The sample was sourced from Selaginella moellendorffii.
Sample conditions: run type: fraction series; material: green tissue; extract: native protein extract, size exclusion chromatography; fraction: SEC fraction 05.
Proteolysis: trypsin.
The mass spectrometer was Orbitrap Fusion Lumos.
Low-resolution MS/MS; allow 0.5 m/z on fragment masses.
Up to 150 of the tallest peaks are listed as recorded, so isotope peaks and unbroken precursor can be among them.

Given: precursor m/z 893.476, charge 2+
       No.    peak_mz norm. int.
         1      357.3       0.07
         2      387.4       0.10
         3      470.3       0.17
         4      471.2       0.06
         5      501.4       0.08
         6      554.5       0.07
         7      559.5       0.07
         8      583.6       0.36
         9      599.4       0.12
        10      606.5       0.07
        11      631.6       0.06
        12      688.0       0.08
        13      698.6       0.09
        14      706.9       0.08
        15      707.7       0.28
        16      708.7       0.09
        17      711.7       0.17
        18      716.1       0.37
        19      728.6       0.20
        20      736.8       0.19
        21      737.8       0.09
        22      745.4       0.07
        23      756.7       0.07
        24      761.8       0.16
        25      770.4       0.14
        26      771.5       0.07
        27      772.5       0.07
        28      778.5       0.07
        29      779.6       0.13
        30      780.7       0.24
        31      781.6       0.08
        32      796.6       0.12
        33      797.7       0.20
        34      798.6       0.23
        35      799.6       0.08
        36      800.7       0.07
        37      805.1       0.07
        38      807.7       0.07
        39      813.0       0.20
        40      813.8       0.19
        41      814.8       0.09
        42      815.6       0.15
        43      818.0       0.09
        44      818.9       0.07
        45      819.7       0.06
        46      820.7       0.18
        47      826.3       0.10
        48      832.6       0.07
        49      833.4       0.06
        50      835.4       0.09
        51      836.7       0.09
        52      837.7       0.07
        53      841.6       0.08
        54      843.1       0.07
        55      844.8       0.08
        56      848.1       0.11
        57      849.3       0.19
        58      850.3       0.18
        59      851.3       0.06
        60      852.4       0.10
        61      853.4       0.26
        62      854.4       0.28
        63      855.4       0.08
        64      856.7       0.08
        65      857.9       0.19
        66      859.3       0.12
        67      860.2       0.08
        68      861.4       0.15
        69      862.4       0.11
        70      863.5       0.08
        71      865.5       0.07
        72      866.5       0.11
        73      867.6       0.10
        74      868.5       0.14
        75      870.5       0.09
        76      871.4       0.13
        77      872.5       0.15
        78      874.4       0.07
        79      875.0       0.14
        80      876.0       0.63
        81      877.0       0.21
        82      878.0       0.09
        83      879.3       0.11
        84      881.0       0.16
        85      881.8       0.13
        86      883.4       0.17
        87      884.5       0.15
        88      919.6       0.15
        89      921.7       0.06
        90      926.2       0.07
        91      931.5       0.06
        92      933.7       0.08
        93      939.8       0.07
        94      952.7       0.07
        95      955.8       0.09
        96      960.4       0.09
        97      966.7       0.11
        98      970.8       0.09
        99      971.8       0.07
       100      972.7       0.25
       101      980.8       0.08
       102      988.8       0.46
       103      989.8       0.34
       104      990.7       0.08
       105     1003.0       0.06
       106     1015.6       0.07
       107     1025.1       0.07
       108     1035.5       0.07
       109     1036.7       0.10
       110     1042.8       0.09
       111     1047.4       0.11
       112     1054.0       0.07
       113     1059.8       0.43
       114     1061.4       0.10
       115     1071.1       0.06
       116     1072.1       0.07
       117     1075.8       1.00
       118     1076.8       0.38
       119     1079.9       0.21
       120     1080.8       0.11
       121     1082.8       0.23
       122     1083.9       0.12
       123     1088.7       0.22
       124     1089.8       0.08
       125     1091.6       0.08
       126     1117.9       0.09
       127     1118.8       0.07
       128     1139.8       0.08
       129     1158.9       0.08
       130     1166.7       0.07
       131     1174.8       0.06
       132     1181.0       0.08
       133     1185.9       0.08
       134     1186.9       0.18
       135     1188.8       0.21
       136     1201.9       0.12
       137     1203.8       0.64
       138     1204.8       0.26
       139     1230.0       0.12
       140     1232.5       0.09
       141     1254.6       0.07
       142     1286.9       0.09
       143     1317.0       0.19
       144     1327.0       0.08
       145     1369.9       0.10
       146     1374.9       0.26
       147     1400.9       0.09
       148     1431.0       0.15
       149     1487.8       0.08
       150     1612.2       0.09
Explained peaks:
  631.6 y5
  778.5 y6
  988.8 y8
  1075.8 y9
  1203.8 y10
  1317.0 y11
  779.6 y13 2+
  357.3 b3
  470.3 b4
  583.6 b5
  711.7 b6
  798.6 b7
  1369.9 b12
  780.7 b7-H2O
  471.2 b4 iso1
  799.6 b7 iso1
  989.8 y8 iso1
  1076.8 y9 iso1
  1204.8 y10 iso1
Best match: DLQLIQSPLM[Oxidation]DVEIR
Est. probability: 0.99
Mods: oxidation on M10
Calculated monoisotopic mass: 1784.9342 Da
Cleavages seen: 9 of 14
Observed mass: 1784.937 Da
Residues whose order the peaks leave open: D1-L2, P8-L9, D11-V12, E13-R15